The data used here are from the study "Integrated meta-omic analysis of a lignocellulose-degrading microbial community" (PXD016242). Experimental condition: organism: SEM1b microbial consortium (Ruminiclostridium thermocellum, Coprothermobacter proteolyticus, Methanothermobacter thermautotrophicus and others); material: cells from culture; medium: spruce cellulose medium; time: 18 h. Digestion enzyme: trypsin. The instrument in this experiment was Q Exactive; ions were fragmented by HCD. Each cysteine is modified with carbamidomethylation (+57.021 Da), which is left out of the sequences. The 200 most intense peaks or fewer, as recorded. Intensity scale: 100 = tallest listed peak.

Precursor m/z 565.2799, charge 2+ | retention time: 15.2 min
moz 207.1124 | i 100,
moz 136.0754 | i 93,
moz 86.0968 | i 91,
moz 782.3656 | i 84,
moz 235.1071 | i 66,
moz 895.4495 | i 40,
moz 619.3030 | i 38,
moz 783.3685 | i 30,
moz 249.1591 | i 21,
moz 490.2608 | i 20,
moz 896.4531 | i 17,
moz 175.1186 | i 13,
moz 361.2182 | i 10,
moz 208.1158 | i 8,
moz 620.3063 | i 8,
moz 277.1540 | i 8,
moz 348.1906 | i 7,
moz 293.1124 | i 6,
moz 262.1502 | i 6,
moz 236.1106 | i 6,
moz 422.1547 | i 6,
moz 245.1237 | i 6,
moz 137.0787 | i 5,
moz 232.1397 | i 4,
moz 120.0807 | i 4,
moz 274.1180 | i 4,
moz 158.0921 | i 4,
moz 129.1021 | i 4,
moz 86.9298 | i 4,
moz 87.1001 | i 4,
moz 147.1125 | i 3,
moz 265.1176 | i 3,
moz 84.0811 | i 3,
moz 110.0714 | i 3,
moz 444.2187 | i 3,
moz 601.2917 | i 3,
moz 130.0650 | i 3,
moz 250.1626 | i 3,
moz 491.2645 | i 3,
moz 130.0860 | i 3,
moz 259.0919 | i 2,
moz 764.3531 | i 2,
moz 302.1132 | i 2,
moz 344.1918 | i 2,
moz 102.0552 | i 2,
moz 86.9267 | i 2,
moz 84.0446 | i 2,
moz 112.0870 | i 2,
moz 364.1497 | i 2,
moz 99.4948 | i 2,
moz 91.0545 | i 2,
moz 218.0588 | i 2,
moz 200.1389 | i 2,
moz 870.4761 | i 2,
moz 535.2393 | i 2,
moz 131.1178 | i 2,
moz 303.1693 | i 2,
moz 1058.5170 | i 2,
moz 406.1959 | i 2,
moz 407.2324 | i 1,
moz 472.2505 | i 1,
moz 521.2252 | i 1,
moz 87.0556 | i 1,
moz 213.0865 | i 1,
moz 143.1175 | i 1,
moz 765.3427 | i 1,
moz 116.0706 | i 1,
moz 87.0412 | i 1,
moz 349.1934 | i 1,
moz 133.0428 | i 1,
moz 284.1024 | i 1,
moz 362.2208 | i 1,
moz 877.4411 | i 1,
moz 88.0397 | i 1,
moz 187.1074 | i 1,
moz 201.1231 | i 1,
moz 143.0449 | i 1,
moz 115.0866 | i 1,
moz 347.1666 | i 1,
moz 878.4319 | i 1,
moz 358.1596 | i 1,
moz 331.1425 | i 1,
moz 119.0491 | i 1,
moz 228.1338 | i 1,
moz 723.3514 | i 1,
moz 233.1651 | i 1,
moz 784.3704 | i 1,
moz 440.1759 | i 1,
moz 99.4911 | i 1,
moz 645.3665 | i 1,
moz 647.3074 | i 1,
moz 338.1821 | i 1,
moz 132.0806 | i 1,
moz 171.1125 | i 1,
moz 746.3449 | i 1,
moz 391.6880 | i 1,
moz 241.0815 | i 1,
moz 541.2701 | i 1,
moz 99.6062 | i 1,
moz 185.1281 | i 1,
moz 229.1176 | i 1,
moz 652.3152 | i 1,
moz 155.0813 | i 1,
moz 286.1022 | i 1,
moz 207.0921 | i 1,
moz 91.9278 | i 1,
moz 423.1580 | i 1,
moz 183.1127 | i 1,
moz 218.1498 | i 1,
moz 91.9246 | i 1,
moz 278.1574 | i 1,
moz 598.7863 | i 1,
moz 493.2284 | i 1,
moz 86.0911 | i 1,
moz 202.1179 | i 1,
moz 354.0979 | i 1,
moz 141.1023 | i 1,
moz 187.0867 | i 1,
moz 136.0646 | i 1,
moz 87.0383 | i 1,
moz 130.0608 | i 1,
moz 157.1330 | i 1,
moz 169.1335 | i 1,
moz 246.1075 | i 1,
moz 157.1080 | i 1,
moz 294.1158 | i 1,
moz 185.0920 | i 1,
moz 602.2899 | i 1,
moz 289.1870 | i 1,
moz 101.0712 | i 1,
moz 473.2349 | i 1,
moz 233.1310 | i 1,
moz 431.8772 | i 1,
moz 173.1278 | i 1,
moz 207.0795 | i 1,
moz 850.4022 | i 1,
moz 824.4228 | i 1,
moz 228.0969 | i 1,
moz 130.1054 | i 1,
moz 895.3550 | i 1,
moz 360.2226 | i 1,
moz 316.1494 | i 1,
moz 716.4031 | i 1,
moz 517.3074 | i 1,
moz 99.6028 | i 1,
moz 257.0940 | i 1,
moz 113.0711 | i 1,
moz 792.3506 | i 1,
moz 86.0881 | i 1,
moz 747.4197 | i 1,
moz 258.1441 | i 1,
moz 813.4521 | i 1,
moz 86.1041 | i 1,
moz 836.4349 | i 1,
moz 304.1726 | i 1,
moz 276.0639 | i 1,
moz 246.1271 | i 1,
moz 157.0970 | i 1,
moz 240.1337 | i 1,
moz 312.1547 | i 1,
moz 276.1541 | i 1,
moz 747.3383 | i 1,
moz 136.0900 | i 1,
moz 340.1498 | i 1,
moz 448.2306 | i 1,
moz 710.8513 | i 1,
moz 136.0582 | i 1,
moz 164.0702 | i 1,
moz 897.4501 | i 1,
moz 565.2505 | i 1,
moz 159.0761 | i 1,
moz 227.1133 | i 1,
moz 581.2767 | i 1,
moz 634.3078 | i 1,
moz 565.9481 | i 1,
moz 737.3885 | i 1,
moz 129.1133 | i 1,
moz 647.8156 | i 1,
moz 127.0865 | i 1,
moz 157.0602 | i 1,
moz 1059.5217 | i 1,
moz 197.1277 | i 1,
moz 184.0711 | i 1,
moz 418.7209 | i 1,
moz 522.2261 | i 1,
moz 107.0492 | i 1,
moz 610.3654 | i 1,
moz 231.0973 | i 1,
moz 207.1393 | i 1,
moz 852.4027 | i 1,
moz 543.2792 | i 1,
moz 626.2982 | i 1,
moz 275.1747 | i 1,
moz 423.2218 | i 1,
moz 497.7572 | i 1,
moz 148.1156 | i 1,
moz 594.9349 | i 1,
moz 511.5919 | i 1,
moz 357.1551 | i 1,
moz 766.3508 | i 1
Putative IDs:
- AYIYEEVSR 99%
PTMs: none
Error: +0.1 ppm
Backbone bonds with an ion: 8 of 8
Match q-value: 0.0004
Source protein: IMP dehydrogenase (Cthe_0681, A3DD87)
Position in protein: 2-10
Measured neutral mass: 1128.545 Da
Residues whose order the peaks leave open: none
Peak identities:
84.04,imm(E-18)
86.10,imm(L/I)
102.06,imm(E)
112.09,imm(R-17)
129.11,imm(R)
136.08,imm(Y)
137.08,imm(Y) isotope
157.11,y1-18
158.09,y1-17
175.12,y1
187.11,int. VS
201.12,int. EV-28
207.11,a2
208.12,a2 isotope
229.12,int. EV
231.10,int. EE-28
235.11,b2
236.11,b2 isotope
241.08,int. EE-18
245.12,y2-17
246.13,y2-17 isotope
249.16,int. YI-28
250.16,int. YI-28 isotope
259.09,int. EE
262.15,y2
265.12,int. YE-28
277.15,int. YI
278.16,int. YI isotope
293.11,int. YE
294.12,int. YE isotope
316.15,int. EVS
340.15,int. EEV-18
344.19,y3-17
348.19,b3
349.19,b3 isotope
358.16,int. EEV
361.22,y3
362.22,y3 isotope
391.69,y6^2+
406.20,int. IYE
422.15,int. YEE
423.16,int. YEE isotope
448.23,y7^2+
472.25,y4-18
473.23,y4-17
490.26,y4
491.26,y4 isotope
521.23,int. YEEV
522.23,int. YEEV isotope
535.24,int. IYEE
601.29,y5-18
602.29,y5-18 isotope
619.30,y5
620.31,y5 isotope
764.35,y6-18
765.34,y6-17
766.35,y6-17 isotope
782.37,y6
783.37,y6 isotope
784.37,y6 2nd isotope
850.40,b7-18
877.44,y7-18
895.45,y7
896.45,y7 isotope
897.45,y7 2nd isotope
1058.52,y8
1059.52,y8 isotope